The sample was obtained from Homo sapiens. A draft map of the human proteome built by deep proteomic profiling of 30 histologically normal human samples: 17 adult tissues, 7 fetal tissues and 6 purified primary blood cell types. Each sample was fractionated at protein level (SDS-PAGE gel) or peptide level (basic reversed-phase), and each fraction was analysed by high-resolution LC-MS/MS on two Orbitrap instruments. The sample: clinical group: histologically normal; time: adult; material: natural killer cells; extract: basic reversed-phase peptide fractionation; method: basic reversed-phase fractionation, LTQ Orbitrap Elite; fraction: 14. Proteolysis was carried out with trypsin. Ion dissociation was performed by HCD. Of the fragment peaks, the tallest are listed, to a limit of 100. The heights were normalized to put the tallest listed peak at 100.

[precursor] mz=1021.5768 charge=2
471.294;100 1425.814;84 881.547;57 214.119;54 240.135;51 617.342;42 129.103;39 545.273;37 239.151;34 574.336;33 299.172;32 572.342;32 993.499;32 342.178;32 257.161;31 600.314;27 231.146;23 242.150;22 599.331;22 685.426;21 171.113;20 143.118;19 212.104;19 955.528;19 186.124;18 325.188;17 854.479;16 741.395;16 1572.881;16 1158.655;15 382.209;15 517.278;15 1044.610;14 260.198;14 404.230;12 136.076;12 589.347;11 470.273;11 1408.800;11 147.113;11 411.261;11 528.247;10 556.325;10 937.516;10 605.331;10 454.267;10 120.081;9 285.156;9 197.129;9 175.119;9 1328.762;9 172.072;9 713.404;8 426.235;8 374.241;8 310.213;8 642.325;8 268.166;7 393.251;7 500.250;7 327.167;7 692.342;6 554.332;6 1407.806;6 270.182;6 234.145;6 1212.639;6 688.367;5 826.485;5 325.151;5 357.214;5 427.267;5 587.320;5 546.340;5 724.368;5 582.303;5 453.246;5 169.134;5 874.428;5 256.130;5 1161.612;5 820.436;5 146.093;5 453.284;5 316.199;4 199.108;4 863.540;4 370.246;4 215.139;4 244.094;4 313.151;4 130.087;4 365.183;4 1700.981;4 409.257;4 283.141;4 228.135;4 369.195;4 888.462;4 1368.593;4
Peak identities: y1 = 147.113; y2 = 260.198; y3 = 374.241; y4 = 471.294; y5 = 572.342; y6 = 685.426; y8 = 881.547; y9 = 1044.610; y10 = 1158.655; y12 = 1328.762; y13 = 1425.814; y13++ = 713.404; y14 = 1572.881; y15 = 1700.981; b2 = 214.119; b3 = 342.178; b4 = 470.273; b5 = 617.342; b10 = 1161.612; y1-H2O = 129.103; y1-NH3 = 130.087; y3-NH3 = 357.214; y4-H2O = 453.284; y4-NH3 = 454.267; y5-H2O = 554.332; y8-H2O = 863.540; y13-H2O = 1407.806; b3-NH3 = 325.151; b4-NH3 = 453.246; b5-H2O = 599.331; b5-NH3 = 600.314; a2 = 186.124; a5 = 589.347; GI-CO internal = 143.118; PV-CO internal = 169.134; GI internal = 171.113; PV internal = 197.129; TP internal = 199.108; PN internal = 212.104; LT internal = 215.139; IN internal = 228.135; IQ internal = 242.150; QK internal = 257.161; PGI internal = 268.166; GIN internal = 285.156; PVL internal = 310.213; TPN internal = 313.151; PNL internal = 325.188; IQK internal = 370.246; PGIN internal = 382.209; QKF internal = 404.230; PVLT internal = 411.261; LTPN internal = 426.235; PGINY internal = 545.273; PGINYP internal = 642.325; immonium F = 120.081; immonium Y = 136.076
Hits: {"[Carbamyl]-GIQKFPGINYPVLTPNLK": 0.99}
Modifications: carbamylation on the N-terminus
Theoretical neutral mass: 2041.1360 Da
Precursor error: +1.5 ppm
Matched intensity: 68%
Organism: Homo sapiens
Neutral mass: 2041.139 Da